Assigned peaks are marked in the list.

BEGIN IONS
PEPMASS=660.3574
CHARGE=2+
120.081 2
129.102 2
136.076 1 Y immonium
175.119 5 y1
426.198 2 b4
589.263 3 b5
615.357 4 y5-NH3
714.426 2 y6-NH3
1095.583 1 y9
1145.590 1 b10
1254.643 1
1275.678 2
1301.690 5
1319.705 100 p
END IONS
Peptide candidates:
- (-17.03)-QLSNYVSTLRR	90%
Formula: C57H94N18O18
Theoretical neutral mass: 1318.6993 Da
Matched intensity: 91%
Cleavages seen: 4 of 10
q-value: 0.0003
Source protein: Ferritin (NEMVEDRAFT_v1g123261, A7SM22)
Position in protein: 135-145
Protein's organism: Nematostella vectensis
Stretches of unproven order: Q1-L2, S3-N4, V6-R10

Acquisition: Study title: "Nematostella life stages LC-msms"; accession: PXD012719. Sample from Nematostella vectensis. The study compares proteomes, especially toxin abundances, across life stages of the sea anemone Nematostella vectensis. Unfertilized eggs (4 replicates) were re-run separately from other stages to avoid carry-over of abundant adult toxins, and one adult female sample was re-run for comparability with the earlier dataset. The enzyme used for digestion was trypsin. Acquisition was done on Q Exactive. Multiply charged fragments may be listed at their singly charged m/z, since the data were charge-deconvoluted.